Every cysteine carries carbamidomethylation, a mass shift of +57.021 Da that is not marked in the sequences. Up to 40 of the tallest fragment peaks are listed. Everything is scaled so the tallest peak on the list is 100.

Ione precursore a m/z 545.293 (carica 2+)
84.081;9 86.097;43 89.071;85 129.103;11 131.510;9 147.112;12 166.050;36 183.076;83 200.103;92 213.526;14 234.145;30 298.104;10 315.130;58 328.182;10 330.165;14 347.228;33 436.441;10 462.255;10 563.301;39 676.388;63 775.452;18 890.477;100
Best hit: AQDVLTDLSK (confidence 0.99)
Formula: C46H80N12O18
Theoretical neutral mass: 1088.5714 Da
Cleavages seen: 8 of 9
Protein: Elongation factor G (fusA, A0A4Y4B0X9)
Protein positions: 2-11
Annotated peaks:
84.081;9 [immonium K-NH3] 86.097;43 [immonium L/I] 89.071;85 [none] 129.103;11 [y1-H2O] 131.510;9 [none] 147.112;12 [y1] 166.050;36 [none] 183.076;83 [b2-NH3] 200.103;92 [b2] 213.526;14 [none] 234.145;30 [y2] 298.104;10 [b3-NH3] 315.130;58 [b3] 328.182;10 [none] 330.165;14 [internal LTD] 347.228;33 [y3] 436.441;10 [none] 462.255;10 [y4] 563.301;39 [y5] 676.388;63 [y6] 775.452;18 [y7] 890.477;100 [y8]

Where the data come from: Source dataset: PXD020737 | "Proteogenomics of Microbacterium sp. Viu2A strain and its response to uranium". Sample organism: Microbacterium sp. Conditions of this sample: strain: Viu2A. Protease for the digest: trypsin. Which instrument? Q Exactive HF.